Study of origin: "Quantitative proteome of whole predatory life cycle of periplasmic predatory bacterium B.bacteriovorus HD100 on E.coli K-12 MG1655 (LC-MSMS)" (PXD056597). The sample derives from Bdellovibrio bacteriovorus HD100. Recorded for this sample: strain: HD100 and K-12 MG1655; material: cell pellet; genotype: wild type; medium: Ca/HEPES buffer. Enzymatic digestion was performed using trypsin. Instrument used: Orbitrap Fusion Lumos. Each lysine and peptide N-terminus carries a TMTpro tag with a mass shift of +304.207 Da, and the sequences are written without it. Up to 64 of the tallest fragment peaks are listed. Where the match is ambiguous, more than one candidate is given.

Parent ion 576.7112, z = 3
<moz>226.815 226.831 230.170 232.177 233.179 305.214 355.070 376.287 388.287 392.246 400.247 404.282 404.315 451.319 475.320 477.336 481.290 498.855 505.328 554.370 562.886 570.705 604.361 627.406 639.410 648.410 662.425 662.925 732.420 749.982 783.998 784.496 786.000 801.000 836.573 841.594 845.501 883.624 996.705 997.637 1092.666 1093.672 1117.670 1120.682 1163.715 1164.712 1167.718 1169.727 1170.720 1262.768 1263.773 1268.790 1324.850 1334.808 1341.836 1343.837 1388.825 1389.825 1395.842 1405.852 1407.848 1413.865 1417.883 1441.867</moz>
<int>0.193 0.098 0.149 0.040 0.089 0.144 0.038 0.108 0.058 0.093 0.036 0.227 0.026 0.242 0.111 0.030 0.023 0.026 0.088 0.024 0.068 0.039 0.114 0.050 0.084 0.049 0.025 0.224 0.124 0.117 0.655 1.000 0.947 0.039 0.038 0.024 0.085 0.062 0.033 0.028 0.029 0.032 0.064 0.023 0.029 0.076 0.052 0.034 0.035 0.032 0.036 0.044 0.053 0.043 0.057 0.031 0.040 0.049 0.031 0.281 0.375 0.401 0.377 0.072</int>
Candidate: VAEQLKK
P(correct): 0.99
Formula: C60[13C]21H141N13[15N]6O20
Calculated mass: 1727.1127 Da
Cleavages seen: 6 of 6
Protein match: Molybdopterin oxidoreductase, iron-sulfur binding subunit (hmoA, Q6MML9)
Neutral mass: 1727.112 Da
Stretches of unproven order: none
Ions assigned:
305.214	tag ion
376.287	a1
404.282	b1
451.319	y1
475.320	b2
498.855	y3^2
554.370	y4-17^2
562.886	y4^2
570.705	prec-18^3
604.361	b3
627.406	y5^2
639.410	b6^2
662.925	y6^2
732.420	b4
845.501	b5
883.624	y2
996.705	y3
1324.850	y6